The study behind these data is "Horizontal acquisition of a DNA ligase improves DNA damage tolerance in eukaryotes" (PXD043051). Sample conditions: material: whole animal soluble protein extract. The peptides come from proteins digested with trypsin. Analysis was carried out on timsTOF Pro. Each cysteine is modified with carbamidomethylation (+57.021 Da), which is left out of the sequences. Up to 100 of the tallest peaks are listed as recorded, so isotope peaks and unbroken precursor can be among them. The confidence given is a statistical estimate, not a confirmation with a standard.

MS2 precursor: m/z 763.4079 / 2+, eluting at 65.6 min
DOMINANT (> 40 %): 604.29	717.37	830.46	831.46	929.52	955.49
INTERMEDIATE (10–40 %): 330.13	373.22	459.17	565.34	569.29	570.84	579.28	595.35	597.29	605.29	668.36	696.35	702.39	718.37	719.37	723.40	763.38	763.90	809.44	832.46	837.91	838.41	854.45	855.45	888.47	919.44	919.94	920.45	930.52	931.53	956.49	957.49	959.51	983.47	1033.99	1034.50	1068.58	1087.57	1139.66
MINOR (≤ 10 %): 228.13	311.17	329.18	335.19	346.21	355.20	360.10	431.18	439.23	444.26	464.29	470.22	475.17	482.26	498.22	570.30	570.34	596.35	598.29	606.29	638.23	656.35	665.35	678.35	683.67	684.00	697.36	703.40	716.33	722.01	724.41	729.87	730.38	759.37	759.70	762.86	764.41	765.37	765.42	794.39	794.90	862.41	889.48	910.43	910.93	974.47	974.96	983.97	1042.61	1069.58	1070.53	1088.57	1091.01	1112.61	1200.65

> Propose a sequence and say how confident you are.
VDDGPIVLICAPTR
How sure: almost certain, 99%

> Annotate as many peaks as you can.
- y3+, 373.22
- y4+, 444.26
- y5+, 604.29
- y6+, 717.37
- y7+, 830.46
- y8+, 929.52
- y9+, 1042.61
- y10+, 1139.66
- y10++, 570.34
- b3+, 330.13
- b6+, 597.29
- b7+, 696.35
- b8+, 809.44
- b6-H2O+, 579.28
- b7-H2O+, 678.35
- a6+, 569.29
- a7+, 668.36
- a6+ isotope, 570.30
- y10++ isotope, 570.84
- b6+ isotope, 598.29
- y5+ isotope, 605.29
- y5+ 2nd isotope, 606.29
- b7+ isotope, 697.36
- y6+ isotope, 718.37
- y6+ 2nd isotope, 719.37
- y7+ isotope, 831.46
- y7+ 2nd isotope, 832.46
- y8+ isotope, 930.52
- y8+ 2nd isotope, 931.53

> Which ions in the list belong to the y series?
y3, y4, y5, y6, y7, y8, y9 and y10.

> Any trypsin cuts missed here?
It has none.